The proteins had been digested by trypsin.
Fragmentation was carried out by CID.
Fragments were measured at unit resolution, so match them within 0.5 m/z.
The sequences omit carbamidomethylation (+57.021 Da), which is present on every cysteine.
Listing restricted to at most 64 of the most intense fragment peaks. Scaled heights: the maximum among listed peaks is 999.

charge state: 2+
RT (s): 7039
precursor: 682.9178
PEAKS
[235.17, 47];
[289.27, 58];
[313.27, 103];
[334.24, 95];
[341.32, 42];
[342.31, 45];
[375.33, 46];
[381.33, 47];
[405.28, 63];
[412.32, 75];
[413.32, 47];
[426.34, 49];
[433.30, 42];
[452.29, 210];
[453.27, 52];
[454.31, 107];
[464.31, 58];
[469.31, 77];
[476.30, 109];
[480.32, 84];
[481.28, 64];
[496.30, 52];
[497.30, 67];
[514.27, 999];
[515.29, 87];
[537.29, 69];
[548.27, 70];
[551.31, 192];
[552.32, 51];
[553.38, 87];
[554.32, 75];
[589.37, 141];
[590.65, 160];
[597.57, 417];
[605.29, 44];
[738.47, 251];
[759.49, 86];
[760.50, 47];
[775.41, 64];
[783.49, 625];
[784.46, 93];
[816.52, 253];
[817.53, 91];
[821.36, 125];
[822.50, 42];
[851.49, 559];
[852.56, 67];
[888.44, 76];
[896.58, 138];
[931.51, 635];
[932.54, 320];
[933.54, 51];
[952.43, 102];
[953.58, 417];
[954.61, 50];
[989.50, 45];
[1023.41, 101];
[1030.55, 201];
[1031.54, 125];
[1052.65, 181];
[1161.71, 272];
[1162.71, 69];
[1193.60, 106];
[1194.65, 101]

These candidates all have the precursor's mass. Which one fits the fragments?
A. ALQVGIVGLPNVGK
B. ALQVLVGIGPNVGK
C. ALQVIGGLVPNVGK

The answer is ALQVGIVGLPNVGK, option A. Matched b and y ions: 13 for A, 9 for B and 9 for C.

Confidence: secure, 99%
Assignments: 514.27 y5, 783.49 y8, 896.58 y9, 953.58 y10, 1052.65 y11, 313.27 b3, 412.32 b4, 469.31 b5, 738.47 b8, 851.49 b9, 1161.71 b12, 496.30 y5-H2O, 497.30 y5-NH3, 452.29 b5-NH3, 931.51 b10-NH3, 453.27 b5-NH3 isotope, 515.29 y5 isotope, 784.46 y8 isotope, 852.56 b9 isotope, 932.54 b10-NH3 isotope, 954.61 y10 isotope